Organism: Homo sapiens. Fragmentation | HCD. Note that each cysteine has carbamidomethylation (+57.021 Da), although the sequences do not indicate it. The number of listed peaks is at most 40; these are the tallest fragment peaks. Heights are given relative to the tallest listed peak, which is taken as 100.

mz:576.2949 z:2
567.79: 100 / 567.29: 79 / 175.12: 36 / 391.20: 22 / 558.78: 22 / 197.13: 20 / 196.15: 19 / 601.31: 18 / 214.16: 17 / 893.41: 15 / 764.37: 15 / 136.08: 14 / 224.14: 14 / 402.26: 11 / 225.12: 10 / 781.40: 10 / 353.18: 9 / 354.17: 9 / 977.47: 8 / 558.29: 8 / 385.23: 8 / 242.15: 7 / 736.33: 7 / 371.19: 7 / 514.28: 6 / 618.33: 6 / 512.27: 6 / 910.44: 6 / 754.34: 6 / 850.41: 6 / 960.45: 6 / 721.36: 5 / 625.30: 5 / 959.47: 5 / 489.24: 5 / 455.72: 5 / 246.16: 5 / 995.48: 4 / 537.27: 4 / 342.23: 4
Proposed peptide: QLEYSEARR 99%
Modified residues: none; Error: +1.9 ppm; Intensity explained: 80%; Neutral mass: 1150.575 Da; Order not shown by the fragments: S5-E6, A7-R8
Annotated peaks: 136.08 (imm. Y) | 175.12 (y1) | 214.16 (a2) | 224.14 (b2-H2O) | 225.12 (b2-NH3) | 242.15 (b2) | 353.18 (b3-H2O) | 354.17 (b3-NH3) | 371.19 (b3) | 385.23 (y3-NH3) | 391.20 (y6^2) | 402.26 (y3) | 455.72 (y7^2) | 489.24 (b8^2) | 512.27 (y8^2) | 514.28 (y4-NH3) | 567.29 (precursor-H2O^2) | 567.79 (precursor-NH3^2) | 601.31 (y5-NH3) | 618.33 (y5) | 764.37 (y6-NH3) | 781.40 (y6) | 893.41 (y7-NH3) | 910.44 (y7) | 959.47 (b8-H2O) | 960.45 (b8-NH3) | 977.47 (b8)